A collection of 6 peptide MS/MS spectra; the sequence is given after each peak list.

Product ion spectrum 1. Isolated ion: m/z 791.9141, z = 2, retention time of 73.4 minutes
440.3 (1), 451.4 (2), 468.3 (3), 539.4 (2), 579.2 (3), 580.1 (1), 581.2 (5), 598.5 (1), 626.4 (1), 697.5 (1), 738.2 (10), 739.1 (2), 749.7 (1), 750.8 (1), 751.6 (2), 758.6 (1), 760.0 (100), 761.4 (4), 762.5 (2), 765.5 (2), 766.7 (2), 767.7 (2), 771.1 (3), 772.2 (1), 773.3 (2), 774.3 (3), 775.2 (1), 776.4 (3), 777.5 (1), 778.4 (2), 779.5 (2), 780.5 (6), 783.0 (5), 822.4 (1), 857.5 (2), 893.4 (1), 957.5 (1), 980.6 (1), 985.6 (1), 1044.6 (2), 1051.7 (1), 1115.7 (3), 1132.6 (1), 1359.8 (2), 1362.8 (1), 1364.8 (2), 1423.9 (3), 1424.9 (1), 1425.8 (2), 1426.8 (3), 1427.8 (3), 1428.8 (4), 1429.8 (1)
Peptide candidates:
#1 [+304.2071]-YASAC[+57.0215]QM[+15.9949]K[+304.2071], probability 0.90
Fragment annotation:
* 468.3 = b1 +[+304.2071]-Y
* 539.4 = b2 +A
* 783.0 = prec-18^2

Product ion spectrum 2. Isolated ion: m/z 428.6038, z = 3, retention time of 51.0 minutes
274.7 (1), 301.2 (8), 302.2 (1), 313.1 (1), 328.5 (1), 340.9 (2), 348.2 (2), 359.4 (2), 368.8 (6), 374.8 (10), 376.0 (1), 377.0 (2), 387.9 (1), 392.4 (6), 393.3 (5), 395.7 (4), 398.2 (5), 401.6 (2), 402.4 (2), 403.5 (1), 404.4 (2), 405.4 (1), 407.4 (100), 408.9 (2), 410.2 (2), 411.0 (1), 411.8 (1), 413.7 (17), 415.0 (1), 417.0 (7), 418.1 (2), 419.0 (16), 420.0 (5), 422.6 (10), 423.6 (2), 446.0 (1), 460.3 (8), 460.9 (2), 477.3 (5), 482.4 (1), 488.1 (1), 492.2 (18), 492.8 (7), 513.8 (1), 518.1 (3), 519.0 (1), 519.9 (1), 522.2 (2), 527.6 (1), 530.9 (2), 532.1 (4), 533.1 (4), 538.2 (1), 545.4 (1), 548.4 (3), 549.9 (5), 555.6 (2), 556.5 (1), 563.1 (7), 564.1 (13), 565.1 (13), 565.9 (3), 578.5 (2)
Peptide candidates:
#1 [+304.2071]-VGAGFPK[+304.2071], probability 0.90
Fragment annotation:
* 548.4 = y2 +PK[+304.2071]
* 422.6 = prec-18^3

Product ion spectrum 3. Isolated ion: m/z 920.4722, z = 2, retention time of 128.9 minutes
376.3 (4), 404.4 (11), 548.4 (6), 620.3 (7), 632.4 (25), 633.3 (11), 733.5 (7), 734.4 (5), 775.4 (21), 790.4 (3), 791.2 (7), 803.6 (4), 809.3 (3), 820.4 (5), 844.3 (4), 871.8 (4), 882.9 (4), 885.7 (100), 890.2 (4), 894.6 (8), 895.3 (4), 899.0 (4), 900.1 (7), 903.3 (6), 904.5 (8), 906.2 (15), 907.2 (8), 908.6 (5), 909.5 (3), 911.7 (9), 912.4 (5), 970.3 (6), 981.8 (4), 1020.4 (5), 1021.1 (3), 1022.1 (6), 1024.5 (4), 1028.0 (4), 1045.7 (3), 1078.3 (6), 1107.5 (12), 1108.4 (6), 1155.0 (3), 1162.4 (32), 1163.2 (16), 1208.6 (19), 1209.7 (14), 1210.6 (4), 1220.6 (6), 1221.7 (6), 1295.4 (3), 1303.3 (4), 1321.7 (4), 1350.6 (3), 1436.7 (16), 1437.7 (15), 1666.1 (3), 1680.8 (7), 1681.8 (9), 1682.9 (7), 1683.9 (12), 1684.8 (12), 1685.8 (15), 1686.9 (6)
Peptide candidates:
#1 [+304.2071]-VSELSLC[+57.0215]DLAGSER, probability 0.99
Fragment annotation:
* 632.4 = y6
* 1020.4 = y9 +LC[+57.0215]D
* 1107.5 = y10 +S
* 1220.6 = y11 +L
* 1436.7 = y13 +SE
* 404.4 = b1 +[+304.2071]-V
* 620.3 = b3 +SE
* 733.5 = b4 +L
* 820.4 = b5 +S
* 1208.6 = b8 +LC[+57.0215]D
* 1321.7 = b9 +L
* 376.3 = a1
* 911.7 = prec-18^2
* 633.3 = y6 13C
* 1108.4 = y10 13C
* 1209.7 = b8 13C
* 1437.7 = y13 13C

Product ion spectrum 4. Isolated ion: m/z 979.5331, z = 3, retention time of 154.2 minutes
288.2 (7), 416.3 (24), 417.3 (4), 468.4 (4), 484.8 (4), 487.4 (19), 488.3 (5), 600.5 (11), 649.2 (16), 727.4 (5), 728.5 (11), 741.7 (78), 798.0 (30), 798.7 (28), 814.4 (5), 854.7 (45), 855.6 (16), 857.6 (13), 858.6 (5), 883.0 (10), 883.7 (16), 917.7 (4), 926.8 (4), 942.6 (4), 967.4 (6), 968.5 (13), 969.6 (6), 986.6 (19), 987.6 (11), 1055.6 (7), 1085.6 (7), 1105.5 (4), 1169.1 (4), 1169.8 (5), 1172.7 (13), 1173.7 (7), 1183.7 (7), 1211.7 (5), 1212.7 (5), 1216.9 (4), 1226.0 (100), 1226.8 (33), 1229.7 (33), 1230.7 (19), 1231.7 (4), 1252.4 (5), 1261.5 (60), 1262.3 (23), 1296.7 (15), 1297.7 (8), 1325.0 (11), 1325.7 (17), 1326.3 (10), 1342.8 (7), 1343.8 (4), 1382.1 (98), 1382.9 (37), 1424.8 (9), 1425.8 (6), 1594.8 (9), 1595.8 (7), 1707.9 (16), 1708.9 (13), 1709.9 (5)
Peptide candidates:
#1 [+304.2071]-YC[+57.0215]VQLSQIQGLIGSVEEQLAQLR, probability 0.99
Fragment annotation:
* 288.2 = y2 +LR
* 416.3 = y3 +Q
* 487.4 = y4 +A
* 600.5 = y5 +L
* 728.5 = y6 +Q
* 857.6 = y7 +E
* 986.6 = y8 +E
* 1085.6 = y9 +V
* 1172.7 = y10 +S
* 1229.7 = y11 +G
* 1342.8 = y12 +I
* 468.4 = b1 +[+304.2071]-Y
* 727.4 = b3 +C[+57.0215]V
* 968.5 = b5 +QL
* 1055.6 = b6 +S
* 1183.7 = b7 +Q
* 1296.7 = b8 +I
* 649.2 = b8^2
* 1424.8 = b9 +Q
* 741.7 = b10^2 +G
* 1594.8 = b11 +L
* 798.0 = b11^2
* 1707.9 = b12 +I
* 854.7 = b12^2
* 883.0 = b13^2 +G
* 926.8 = b14^2 +S
* 1169.1 = b18^2
* 1226.0 = b19^2 +L
* 1261.5 = b20^2 +A
* 1325.0 = b21^2 +Q
* 1382.1 = b22^2 +L
* 1211.7 = y11-18
* 917.7 = b14-18^2
* 1216.9 = b19-18^2
* 1252.4 = b20-18^2
* 417.3 = y3 13C
* 488.3 = y4 13C
* 858.6 = y7 13C
* 987.6 = y8 13C
* 1173.7 = y10 13C
* 1230.7 = y11 13C
* 1297.7 = b8 13C
* 1343.8 = y12 13C
* 1425.8 = b9 13C
* 1595.8 = b11 13C
* 1708.9 = b12 13C

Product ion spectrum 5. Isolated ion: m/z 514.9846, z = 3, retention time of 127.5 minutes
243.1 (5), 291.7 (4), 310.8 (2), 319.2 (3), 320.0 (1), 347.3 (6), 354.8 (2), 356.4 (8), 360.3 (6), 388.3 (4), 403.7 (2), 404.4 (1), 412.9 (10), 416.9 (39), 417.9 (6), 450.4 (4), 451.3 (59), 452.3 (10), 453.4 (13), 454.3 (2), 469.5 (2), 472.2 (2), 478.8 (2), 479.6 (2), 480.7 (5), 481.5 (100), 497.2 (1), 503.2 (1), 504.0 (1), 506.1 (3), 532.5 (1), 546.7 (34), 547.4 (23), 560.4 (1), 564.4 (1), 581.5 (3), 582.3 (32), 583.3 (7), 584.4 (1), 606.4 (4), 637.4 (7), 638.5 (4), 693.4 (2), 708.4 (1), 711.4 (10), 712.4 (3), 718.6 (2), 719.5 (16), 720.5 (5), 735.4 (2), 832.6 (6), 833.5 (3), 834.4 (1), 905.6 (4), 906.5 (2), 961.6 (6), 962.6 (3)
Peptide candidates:
#1 [+304.2071]-TSIILEMK[+304.2071], probability 0.98
Fragment annotation:
* 451.3 = y1 +K[+304.2071]
* 582.3 = y2 +M
* 291.7 = y2^2
* 711.4 = y3 +E
* 356.4 = y3^2
* 412.9 = y4^2 +L
* 606.4 = b3 +[+304.2071]-TSI
* 719.5 = b4 +I
* 360.3 = b4^2
* 832.6 = b5 +L
* 416.9 = b5^2
* 961.6 = b6 +E
* 481.5 = b6^2
* 546.7 = b7^2 +M
* 452.3 = y1 13C
* 583.3 = y2 13C
* 712.4 = y3 13C
* 720.5 = b4 13C
* 833.5 = b5 13C
* 962.6 = b6 13C

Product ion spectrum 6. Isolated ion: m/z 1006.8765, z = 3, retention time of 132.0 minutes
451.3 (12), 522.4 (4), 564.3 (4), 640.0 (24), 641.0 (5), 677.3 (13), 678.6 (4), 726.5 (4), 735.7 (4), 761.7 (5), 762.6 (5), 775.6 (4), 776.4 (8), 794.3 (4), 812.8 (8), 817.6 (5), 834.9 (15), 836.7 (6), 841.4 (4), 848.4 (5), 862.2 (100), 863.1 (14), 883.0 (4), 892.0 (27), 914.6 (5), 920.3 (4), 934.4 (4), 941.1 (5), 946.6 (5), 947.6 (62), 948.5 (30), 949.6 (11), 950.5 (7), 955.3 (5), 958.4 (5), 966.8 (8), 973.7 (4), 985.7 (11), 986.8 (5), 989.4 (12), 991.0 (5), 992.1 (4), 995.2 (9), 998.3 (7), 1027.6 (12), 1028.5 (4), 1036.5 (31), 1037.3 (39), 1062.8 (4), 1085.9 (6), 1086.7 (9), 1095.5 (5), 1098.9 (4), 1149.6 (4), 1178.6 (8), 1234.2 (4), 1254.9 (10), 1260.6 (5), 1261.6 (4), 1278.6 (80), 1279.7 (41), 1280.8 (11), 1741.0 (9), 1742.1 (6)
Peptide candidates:
#1 [+304.2071]-LSETIVPPINTATVPDNEDGEAK[+304.2071], probability 0.90
Fragment annotation:
* 451.3 = y1 +K[+304.2071]
* 522.4 = y2 +A
* 1278.6 = y9
* 640.0 = y9^2
* 775.6 = y12^2 +ATV
* 883.0 = y14^2 +NT
* 1036.5 = y17^2 +PPI
* 848.4 = b5
* 947.6 = b6 +V
* 1254.9 = b9 +PPI
* 1741.0 = b14
* 934.4 = y6-18
* 1260.6 = y9-18
* 726.5 = b11-18^2
* 862.2 = b14-18^2
* 812.8 = b13-18^2 or b13-17^2
* 1027.6 = y17-18^2 or b7-17
* 948.5 = b6 13C
* 1279.7 = y9 13C
* 1742.1 = b14 13C

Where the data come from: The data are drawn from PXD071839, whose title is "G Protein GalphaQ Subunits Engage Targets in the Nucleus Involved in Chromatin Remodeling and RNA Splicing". The sample was taken from Homo sapiens. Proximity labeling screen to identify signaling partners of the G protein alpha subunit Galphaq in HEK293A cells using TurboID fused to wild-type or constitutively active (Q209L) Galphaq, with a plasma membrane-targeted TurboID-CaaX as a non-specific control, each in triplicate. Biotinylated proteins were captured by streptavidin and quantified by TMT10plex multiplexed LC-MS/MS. Recorded for this sample: strain: HEK293A; material: cells; extract: streptavidin pulldown of biotinylated proteins; multiplexed conditions: Galphaq(Q209L)-TurboID, Galphaq(wild type)-TurboID, TurboID-CaaX control. Cleaved with trypsin. Acquired on Orbitrap Fusion with CID. Fragment m/z values are accurate only to about 0.5.